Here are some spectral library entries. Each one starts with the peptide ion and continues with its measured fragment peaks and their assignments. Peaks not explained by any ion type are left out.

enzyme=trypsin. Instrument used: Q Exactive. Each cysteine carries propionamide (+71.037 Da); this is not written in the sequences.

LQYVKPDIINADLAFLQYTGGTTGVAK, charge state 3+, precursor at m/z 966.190
<peaks>
101.071  135 [Q immonium]
120.081  458 [F immonium]
129.103  511 [y1-H2O]
136.076  310 [Y immonium]
147.113  186 [y1]
186.088  173 [int(NA)]
218.150  331 [y2]
225.124  172 [b2-NH3]
228.135  126 [int(IN)]
242.150  999 [b2]
301.114  169 [int(NAD)]
374.241  178 [y4]
405.215  372 [b3]
414.199  142 [int(INAD)]
475.290  175 [y5]
504.284  161 [b4]
633.358  188 [y7]
685.870  637 [b12²⁺]
690.380  526 [y8]
742.416  128 [b13²⁺]
791.427  648 [y9]
954.491  699 [y10]
957.541  266 [b8]
1065.525  309 [y11-NH3]
1070.622  238 [b9]
1082.549  450 [y11]
1195.635  342 [y12]
1342.702  245 [y13]
1370.738  224 [b12]
1413.742  130 [y14]
</peaks>
Probability: 99%

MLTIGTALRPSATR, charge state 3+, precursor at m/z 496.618
<peaks>
104.053  200 [M immonium]
171.113  51 [int(IG)]
175.119  220 [y1]
187.144  230 [int(LT-CO)]
215.139  75 [int(LT)]
217.137  512 [a2]
245.132  144 [b2]
328.169  59 [b3-H2O]
346.183  46 [b3]
486.784  64 [y9²⁺]
515.294  491 [y10²⁺]
531.290  99 [y5]
571.836  285 [y11²⁺]
613.359  44 [y12-H2O²⁺]
622.360  999 [y12²⁺]
669.899  59 [y13-H2O²⁺]
670.388  52 [y13-NH3²⁺]
678.902  219 [y13²⁺]
1012.555  85 [y10-NH3]
</peaks>
Probability: 99%